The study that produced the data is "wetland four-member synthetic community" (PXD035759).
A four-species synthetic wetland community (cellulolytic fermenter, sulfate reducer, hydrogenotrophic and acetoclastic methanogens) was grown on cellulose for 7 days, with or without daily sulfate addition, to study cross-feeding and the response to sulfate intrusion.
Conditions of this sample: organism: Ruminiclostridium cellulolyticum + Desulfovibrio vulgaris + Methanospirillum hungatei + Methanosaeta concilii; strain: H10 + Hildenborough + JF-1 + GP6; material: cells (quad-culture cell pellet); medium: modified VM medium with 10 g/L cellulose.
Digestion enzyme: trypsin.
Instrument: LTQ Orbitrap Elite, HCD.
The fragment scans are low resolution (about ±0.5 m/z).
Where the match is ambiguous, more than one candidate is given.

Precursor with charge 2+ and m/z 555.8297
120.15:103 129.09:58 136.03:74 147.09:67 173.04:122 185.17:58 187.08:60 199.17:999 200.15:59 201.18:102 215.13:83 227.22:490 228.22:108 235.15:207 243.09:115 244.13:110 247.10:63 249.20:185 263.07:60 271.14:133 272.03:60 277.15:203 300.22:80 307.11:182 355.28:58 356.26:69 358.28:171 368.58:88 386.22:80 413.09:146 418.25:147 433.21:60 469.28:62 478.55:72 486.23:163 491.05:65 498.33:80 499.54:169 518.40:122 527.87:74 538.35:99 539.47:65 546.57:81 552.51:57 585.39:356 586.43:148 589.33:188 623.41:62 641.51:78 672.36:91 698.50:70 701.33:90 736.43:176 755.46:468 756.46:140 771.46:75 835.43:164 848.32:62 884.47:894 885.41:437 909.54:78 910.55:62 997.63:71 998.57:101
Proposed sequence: LLEGIVQNPK (prob. 99%)
Modified residues: none
Error: +0.3 ppm
Share of listed intensity explained: 56%
Bonds covered: 9 of 9
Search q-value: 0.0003
What each peak is:
| m/z | ion |
|---|---|
| 129.09 | y1-H2O |
| 147.09 | y1 |
| 199.17 | a2 |
| 227.22 | b2 |
| 244.13 | y2 |
| 356.26 | b3 |
| 358.28 | y3 |
| 413.09 | b4 |
| 469.28 | y4-NH3 |
| 486.23 | y4 |
| 498.33 | a5 |
| 499.54 | y9++ |
| 585.39 | y5 |
| 586.43 | y5 isotope |
| 698.50 | y6 |
| 736.43 | b7-NH3 |
| 755.46 | y7 |
| 756.46 | y7 isotope |
| 884.47 | y8 |
| 885.41 | y8 isotope |
| 997.63 | y9 |